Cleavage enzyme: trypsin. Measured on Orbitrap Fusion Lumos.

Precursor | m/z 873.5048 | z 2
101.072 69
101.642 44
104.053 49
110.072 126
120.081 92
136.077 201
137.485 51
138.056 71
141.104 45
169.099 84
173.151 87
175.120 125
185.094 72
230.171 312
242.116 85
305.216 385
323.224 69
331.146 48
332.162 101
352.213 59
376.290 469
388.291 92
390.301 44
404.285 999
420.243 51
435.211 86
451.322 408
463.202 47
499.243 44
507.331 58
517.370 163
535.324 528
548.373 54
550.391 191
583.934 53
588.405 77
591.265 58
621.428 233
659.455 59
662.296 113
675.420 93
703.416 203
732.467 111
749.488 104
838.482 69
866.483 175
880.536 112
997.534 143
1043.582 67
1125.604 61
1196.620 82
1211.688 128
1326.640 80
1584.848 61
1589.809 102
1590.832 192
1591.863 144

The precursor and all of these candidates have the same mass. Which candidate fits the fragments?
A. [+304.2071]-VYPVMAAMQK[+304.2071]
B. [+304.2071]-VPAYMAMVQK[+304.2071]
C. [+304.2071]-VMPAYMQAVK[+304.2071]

Answer: C, [+304.2071]-VMPAYMQAVK[+304.2071]. The b and y ions that match come to 2 for A, 4 for B and 11 for C.

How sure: very high
Fragment ions:
m/z 101.072: imm(Q)
m/z 104.053: imm(M)
m/z 136.077: imm(Y)
m/z 141.104: internal PA-CO
m/z 169.099: internal PA
m/z 305.216: cleaved tag
m/z 331.146: internal MQA
m/z 332.162: internal PAY
m/z 376.290: a1
m/z 404.285: b1
m/z 451.322: y1
m/z 463.202: internal MPAY
m/z 507.331: a2
m/z 535.324: b2
m/z 550.391: y2
m/z 591.265: internal PAYMQ
m/z 621.428: y3
m/z 662.296: internal PAYMQA
m/z 675.420: a4
m/z 703.416: b4
m/z 732.467: y4-NH3
m/z 749.488: y4
m/z 838.482: a5
m/z 866.483: b5
m/z 880.536: y5
m/z 1196.620: b8
m/z 1211.688: y8